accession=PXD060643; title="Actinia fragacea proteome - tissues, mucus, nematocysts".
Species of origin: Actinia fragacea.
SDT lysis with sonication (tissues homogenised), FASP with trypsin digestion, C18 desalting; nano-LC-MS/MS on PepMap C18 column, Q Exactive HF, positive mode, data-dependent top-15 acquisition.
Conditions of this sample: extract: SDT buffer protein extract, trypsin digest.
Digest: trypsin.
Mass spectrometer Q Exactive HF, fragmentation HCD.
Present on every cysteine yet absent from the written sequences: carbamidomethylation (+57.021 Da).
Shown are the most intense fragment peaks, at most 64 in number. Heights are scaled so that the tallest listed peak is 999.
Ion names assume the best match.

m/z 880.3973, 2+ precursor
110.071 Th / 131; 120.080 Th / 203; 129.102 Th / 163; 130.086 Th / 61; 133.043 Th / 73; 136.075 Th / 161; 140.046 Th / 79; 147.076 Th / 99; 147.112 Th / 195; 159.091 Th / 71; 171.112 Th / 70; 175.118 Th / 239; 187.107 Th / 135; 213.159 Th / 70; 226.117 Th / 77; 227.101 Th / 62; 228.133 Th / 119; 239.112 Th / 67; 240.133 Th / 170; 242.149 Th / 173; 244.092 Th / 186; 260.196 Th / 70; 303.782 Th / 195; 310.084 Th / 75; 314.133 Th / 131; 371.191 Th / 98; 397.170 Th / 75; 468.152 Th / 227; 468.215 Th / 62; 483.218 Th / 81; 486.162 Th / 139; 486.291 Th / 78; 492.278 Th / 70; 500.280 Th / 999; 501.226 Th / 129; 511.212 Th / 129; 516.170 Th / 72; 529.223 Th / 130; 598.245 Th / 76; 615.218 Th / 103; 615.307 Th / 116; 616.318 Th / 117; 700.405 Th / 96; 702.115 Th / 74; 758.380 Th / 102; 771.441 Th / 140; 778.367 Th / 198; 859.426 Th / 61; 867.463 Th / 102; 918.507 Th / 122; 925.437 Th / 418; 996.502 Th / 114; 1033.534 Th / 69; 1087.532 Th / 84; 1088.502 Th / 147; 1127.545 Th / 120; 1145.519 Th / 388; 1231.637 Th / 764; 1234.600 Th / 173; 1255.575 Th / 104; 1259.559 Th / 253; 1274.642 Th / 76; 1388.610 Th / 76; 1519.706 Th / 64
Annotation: 500.280 [y4] | 925.437 [y7] | 1145.519 [y9] | 1259.559 [y10] | 175.118 [y1] | 120.080 [Imm-F] | 778.367 [y6] | 240.133 [b3-H2O] | 136.075 [Imm-Y] | 1088.502 [y8] | 501.226 [b5] | 615.307 [y5] | 483.218 [b5-H2O] | 1388.610 [y11] | 598.245 [b6-NH3]
Best hit: GSLNENGYFYDPVER (confidence 99%)
PTMs: none | Error: -2.8 ppm | Explained intensity: 38% | Backbone bonds with an ion: 9 of 14 | Source protein: Radial spoke head protein 3 homolog (LOC116304404, A0A6P8ISN2) | Residues: 270-284 | Neutral mass: 1758.780 Da | Termini: one end was not made by the enzyme | Residues whose order the peaks leave open: G1-N4, P12-E14